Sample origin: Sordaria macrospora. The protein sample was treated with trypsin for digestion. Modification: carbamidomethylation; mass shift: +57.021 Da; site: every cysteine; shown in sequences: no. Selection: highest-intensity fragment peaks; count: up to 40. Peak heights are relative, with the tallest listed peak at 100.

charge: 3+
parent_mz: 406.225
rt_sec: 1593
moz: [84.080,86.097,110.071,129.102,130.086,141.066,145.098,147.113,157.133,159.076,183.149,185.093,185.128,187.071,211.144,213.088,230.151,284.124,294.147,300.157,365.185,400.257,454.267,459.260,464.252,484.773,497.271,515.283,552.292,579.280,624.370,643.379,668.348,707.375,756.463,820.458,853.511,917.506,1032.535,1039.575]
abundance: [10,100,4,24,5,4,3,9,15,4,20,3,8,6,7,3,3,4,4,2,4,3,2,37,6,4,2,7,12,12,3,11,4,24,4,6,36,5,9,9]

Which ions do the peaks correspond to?
* 147.11 = y1 +K
* 294.15 = y2 +M(+15.99)
* 365.19 = y3 +A
* 464.25 = y4 +V
* 579.28 = y5 +D
* 707.38 = y6 +K
* 820.46 = y7 +I
* 917.51 = y8 +P
* 459.26 = y8^2+
* 1032.54 = y9 +D
* 552.29 = y10^2+ +A
* 185.13 = b2 +IA
* 300.16 = b3 +D
* 129.10 = y1-H2O
* 130.09 = y1-NH3
* 230.15 = y2-CH4SO
* 400.26 = y4-CH4SO
* 515.28 = y5-CH4SO
* 643.38 = y6-CH4SO
* 756.46 = y7-CH4SO
* 853.51 = y8-CH4SO
* 1039.58 = y10-CH4SO
* 157.13 = a2
* 159.08 = internal AD-CO
* 183.15 = internal PI-CO
* 185.09 = internal DP-CO
* 187.07 = internal AD
* 211.14 = internal PI
* 213.09 = internal DP
* 284.12 = internal ADP
* 454.27 = internal DPIK
* 624.37 = internal PIKDVA
* 84.08 = immonium K-NH3
* 86.10 = immonium L/I

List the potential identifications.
{"IADPIKDVAM(+15.99)K": "very strong, 99%"}